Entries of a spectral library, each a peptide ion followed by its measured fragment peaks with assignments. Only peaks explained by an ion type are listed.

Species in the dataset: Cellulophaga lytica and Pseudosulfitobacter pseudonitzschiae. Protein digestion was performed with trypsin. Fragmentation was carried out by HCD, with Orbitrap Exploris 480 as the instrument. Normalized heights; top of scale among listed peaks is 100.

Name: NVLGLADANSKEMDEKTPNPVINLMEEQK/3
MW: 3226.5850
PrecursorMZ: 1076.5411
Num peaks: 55
129.102 20 y1-H2O
147.113 7 y1
186.124 100 a2
212.103 12 int PN
214.119 82 b2
257.162 5 y2-H2O
258.146 7 y2-NH3
275.171 10 y2
309.194 4 b3-H2O
327.202 31 b3
384.224 39 b4
386.205 5 y3-H2O
404.214 6 y3
469.315 11 a5
480.282 5 b5-NH3
497.309 14 b5
533.255 11 y4
540.352 5 a6
551.321 6 b6-NH3
568.348 9 b6
600.817 9 y10++
664.296 12 y5
683.372 6 b7
706.366 22 y12++
756.891 12 y13++
777.378 7 y6
820.934 6 y14++
885.463 10 y15++
885.959 12 y15++ 13C
891.427 29 y7
899.936 5 b17-H2O++
900.439 14 b17-NH3++
908.944 32 b17++
909.443 42 b17++ 13C
1004.513 17 y8
1014.490 9 b19++
1070.870 18 precursor-NH3+++
1180.585 5 y20++
1200.629 38 y10
1212.616 5 b12
1273.120 8 y22++
1273.621 24 y22++ 13C
1314.665 8 y11
1330.638 11 y23++
1331.136 32 y23++ 13C
1366.158 18 y24++
1366.655 57 y24++ 13C
1411.728 53 y12
1422.712 5 y25++
1442.709 10 y26-NH3++
1451.211 22 y26++
1458.690 9 b14
1499.249 7 y27-NH3++
1507.747 10 y27++
1512.791 10 y13
Estimated confidence: 99%

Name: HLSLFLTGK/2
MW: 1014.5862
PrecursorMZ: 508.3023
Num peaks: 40
110.071 69 imm(H)
120.081 14 imm(F)
129.102 100 y1-H2O
130.087 10 y1-NH3
147.113 20 y1
159.076 2 int TG
186.124 6 y2-H2O
197.129 3 int LT-H2O
201.124 6 y4-NH3++
204.135 24 y2
215.141 3 int LT
223.156 53 a2
233.166 2 int LF-CO
251.150 51 b2
261.161 3 int LF
272.161 3 int LTG
305.183 30 y3
320.174 3 b3-H2O
338.184 6 b3
348.193 8 int SLF
397.732 2 b7-H2O++
400.258 2 y4-H2O
418.265 11 y4
433.262 5 b4-H2O
451.269 7 b4
461.278 6 int LSLF
499.296 16 precursor-H2O++
565.334 9 y5
570.341 7 a5
580.333 2 b5-H2O
598.337 23 b5
678.422 4 y6
683.428 3 a6
711.420 13 b6
747.448 4 y7-H2O
765.451 63 y7
794.457 6 b7-H2O
812.470 2 b7
869.492 4 b8
878.538 31 y8
Estimated confidence: 99%